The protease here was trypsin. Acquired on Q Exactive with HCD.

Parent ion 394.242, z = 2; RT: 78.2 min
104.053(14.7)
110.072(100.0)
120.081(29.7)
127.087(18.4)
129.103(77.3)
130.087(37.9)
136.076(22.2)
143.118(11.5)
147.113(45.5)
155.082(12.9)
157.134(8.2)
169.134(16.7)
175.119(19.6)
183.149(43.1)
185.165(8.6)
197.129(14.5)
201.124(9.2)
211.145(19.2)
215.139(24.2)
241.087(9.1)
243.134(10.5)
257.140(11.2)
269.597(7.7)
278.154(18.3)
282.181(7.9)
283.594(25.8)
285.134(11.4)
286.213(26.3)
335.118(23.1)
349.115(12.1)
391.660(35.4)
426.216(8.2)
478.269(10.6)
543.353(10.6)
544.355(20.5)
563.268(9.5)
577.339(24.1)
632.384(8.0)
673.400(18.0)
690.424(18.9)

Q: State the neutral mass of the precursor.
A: 786.469 Da, from (m/z − 1.00728) × 2.

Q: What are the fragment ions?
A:
mz,ion
147.113,y1
278.154,y2
478.269,y4
577.339,y5
690.424,y6
211.145,b2
129.103,y1-H2O
130.087,y1-NH3
673.400,y6-NH3
183.149,a2
104.053,imm M

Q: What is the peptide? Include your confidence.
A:
1) PLVTVMK, 0.95